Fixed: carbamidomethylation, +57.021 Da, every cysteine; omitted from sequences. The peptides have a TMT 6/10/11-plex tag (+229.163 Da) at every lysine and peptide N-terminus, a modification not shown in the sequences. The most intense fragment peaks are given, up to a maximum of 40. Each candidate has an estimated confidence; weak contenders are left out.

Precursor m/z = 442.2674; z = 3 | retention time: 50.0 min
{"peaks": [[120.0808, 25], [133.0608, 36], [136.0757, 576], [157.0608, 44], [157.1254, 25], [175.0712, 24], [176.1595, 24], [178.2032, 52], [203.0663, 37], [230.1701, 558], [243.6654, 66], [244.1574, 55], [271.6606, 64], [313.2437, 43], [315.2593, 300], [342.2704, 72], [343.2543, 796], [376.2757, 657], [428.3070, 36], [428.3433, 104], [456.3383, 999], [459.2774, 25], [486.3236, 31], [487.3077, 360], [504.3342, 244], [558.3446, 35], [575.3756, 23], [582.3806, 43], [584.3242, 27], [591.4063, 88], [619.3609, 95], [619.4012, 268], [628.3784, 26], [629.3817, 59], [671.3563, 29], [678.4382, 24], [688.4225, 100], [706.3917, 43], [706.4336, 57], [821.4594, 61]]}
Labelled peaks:
376.2757: y(1)
504.3342: y(2)
619.3609: y(3)
706.3917: y(4)
343.2543: b(1)
456.3383: b(2)
619.4012: b(3)
706.4336: b(4)
821.4594: b(5)
486.3236: y(2)-18
487.3077: y(2)-17
244.1574: y(2)-17^2+
688.4225: b(4)-18
315.2593: a(1)
428.3433: a(2)
591.4063: a(3)
678.4382: a(4)
175.0712: internal SD-28
203.0663: internal SD
136.0757: imm. Y
230.1701: whole tag
Best hit: ILYSDQK (good)
PTMs: only the fixed ones | Calculated monoisotopic mass: 1323.7804 Da | Error: -0.0 ppm | Intensity explained: 88% | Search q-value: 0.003 | Measured neutral mass: 1323.780 Da | Order not shown by the fragments: none

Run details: Sample organism: Mus musculus. Study of how liver-specific loss of the biotin ligase Hlcs, which removes all biotin-dependent carboxylation, changes the liver proteome. Livers of 24 h fasted Hlcs floxed mice injected with eGFP (control) or iCre virus were pooled in one TMT 10-plex set and fractionated into 24 fractions. The sample: run type: fraction series; material: liver; genotype: Hlcs floxed; time: 24 h fasted; tmt mix: eGFP-injected control and iCre-injected Hlcs liver knockout; fraction: 9. Enzyme used for proteolysis: trypsin. The measurements used Orbitrap Fusion Lumos as the mass spectrometer and HCD for fragmentation.